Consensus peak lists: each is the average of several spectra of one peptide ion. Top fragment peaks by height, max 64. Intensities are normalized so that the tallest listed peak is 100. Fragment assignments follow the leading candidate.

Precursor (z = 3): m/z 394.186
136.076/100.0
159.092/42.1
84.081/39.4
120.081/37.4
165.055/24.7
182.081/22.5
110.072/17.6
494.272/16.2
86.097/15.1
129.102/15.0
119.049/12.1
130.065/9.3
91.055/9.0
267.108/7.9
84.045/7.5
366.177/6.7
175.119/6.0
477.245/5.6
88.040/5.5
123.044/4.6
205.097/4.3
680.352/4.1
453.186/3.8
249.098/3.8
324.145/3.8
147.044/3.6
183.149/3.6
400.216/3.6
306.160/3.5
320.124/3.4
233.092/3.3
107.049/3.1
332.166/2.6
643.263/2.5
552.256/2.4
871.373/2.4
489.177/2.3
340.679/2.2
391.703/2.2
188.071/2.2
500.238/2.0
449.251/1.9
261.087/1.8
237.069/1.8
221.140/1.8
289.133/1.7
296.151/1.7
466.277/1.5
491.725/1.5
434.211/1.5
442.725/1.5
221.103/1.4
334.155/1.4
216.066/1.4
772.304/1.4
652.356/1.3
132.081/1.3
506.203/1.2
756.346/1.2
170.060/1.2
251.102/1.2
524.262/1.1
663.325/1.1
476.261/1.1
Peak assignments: 182.081: y1, 494.272: b4, 680.352: b5, 340.679: b5 2+, 442.725: b7 2+, 500.238: b8 2+, 476.261: b4-H2O, 477.245: b4-NH3, 663.325: b5-NH3, 332.166: b5-NH3 2+, 434.211: b7-NH3 2+, 491.725: b8-NH3 2+, 466.277: a4, 652.356: a5, 205.097: internal FG, 249.098: internal EH-H2O, 267.108: internal EH, 296.151: internal HW-CO, 306.160: internal WF-CO, 320.124: internal FGD, 324.145: internal HW, 334.155: internal WF, 366.177: internal VEH, 453.186: internal EHW, 506.203: internal WFGD, 552.256: internal VEHW, 84.045: imm. E-H2O, 84.081: imm. K-NH3, 88.040: imm. D, 110.072: imm. H, 120.081: imm. F, 136.076: imm. Y, 159.092: imm. W
Proposed sequence: KVEHWFGDY (confidence 99%)
Calculated mass: 1179.5349 Da; Share of listed intensity explained: 71%; Organism: Escherichia coli

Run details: Source species: Escherichia coli. Fragmented using HCD.